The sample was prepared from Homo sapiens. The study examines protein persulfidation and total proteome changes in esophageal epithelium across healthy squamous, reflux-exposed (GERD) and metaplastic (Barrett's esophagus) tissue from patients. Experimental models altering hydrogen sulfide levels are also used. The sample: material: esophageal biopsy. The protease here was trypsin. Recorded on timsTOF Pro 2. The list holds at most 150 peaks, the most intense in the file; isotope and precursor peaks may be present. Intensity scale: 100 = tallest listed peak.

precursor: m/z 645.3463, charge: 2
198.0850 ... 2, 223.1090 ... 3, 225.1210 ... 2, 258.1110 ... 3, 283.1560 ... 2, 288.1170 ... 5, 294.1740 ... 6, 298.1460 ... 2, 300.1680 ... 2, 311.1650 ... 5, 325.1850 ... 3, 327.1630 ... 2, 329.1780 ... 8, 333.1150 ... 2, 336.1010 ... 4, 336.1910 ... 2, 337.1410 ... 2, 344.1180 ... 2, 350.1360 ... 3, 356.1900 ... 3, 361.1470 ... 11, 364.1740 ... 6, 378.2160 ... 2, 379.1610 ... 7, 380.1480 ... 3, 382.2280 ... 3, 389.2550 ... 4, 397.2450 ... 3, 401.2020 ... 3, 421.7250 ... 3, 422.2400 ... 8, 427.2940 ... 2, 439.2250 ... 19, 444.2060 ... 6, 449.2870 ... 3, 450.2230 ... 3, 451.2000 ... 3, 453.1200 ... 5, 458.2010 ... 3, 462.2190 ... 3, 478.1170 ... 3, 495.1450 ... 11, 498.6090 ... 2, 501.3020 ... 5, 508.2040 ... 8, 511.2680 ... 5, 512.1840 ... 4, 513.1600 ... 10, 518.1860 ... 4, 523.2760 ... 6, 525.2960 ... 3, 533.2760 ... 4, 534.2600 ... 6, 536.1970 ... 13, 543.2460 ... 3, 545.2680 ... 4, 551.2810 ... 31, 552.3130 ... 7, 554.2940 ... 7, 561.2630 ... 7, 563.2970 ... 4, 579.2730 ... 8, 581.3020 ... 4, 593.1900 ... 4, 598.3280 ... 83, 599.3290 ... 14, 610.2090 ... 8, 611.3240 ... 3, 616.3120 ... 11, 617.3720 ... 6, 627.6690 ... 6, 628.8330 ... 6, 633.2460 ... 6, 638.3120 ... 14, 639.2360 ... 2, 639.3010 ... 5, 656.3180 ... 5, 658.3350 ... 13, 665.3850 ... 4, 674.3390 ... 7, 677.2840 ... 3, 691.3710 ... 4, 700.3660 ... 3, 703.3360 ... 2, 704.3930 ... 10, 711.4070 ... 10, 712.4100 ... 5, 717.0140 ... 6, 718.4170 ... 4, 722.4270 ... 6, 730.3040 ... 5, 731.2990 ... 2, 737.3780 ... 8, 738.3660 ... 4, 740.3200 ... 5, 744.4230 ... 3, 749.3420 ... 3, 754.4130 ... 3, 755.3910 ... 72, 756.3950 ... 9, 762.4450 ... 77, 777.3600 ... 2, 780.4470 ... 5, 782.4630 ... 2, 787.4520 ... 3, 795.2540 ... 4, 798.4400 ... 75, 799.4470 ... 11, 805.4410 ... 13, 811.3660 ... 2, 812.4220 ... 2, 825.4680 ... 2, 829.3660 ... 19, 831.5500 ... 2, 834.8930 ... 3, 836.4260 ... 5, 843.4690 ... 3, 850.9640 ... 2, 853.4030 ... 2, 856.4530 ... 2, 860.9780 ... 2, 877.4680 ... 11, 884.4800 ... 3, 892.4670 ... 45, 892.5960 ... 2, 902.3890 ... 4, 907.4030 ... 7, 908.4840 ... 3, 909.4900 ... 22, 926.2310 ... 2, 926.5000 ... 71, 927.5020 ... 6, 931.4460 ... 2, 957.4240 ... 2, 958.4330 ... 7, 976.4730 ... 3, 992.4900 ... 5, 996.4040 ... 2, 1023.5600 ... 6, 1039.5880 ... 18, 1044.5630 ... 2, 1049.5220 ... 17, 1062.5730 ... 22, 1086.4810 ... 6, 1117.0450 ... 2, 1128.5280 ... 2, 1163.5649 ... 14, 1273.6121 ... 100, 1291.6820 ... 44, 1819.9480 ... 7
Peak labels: y5 at 598.33, y6 at 711.41, y7 at 798.44, y8 at 926.50, y9 at 1039.59, b5 at 579.27, y3-NH3 at 356.19, y5-NH3 at 581.30, y8-H2O at 908.48, b5-H2O at 561.26, b6-H2O at 674.34, a2 at 223.11, a3 at 336.19, a5 at 551.28, PQT internal at 327.16, IQS internal at 329.18, y5 iso1 at 599.33, y6 iso1 at 712.41, y7 iso1 at 799.45, y8 iso1 at 927.50
Putative peptide: SYIQSLPQTPR
Conf.: near certain
Modified residues: none
Molecular formula: C57H92N16O18
Calculated monoisotopic mass: 1288.6776 Da
Error: +0.4 ppm
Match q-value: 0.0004
Protein: Mitogen-activated protein kinase 13 (MAPK13, O15264)
Residues the ladder does not order: S1-Y2, P7-R11
Further peaks fit a co-eluting peptide: ADGYEPPVQESV/2 at m/z 645.80, with y4 at 462.22, b5 at 536.20, b6 at 633.25, y6 at 658.34, b7 at 730.30, y7 at 755.39, b8 at 829.37, b9 at 957.42